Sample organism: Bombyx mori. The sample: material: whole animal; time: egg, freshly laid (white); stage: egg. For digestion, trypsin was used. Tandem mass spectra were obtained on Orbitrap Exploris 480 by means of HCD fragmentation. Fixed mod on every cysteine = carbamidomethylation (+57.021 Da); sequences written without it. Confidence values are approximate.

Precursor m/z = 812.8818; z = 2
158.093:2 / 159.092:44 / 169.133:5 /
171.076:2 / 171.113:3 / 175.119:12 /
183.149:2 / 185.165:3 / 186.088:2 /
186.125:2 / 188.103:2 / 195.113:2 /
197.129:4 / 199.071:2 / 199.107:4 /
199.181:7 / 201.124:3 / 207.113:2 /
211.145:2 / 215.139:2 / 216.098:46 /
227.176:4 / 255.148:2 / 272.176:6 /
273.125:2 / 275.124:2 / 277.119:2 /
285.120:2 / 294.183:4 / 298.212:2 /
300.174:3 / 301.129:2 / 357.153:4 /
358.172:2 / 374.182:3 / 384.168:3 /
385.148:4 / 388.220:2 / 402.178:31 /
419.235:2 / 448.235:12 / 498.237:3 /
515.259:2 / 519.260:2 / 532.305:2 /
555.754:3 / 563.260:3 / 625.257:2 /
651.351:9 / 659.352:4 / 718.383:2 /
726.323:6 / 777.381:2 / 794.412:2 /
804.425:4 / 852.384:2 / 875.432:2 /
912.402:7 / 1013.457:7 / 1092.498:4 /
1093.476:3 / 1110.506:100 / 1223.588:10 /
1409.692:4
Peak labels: y1 (175.119), y4 (448.235), y5 (563.260), y6 (726.323), y7 (912.402), y8 (1013.457), y9 (1110.506), y9++ (555.754), y10 (1223.588), b2 (216.098), b3 (402.178), b4 (515.259), y1-NH3 (158.093), y9-H2O (1092.498), y9-NH3 (1093.476), b2-NH3 (199.071), b3-H2O (384.168), b3-NH3 (385.148), b4-NH3 (498.237), a2 (188.103), a3 (374.182), internal PT-CO (171.113), internal LP-CO (183.149), internal PT (199.107), internal LP (211.145), internal WL-CO (272.176), internal WL (300.174), internal NW (301.129), immonium W (159.092)
Best match: TNWLPTWYDAAMR
Reliability: 0.99
Could also be: n/a
PTMs: none
Elemental formula: C75H105N19O20S
Precursor mass error: -0.8 ppm
Share of listed intensity explained: 77%
Backbone bonds with an ion: 9 of 12
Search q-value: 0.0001
Order not fixed by the main ion series: T1-N2, A10-M12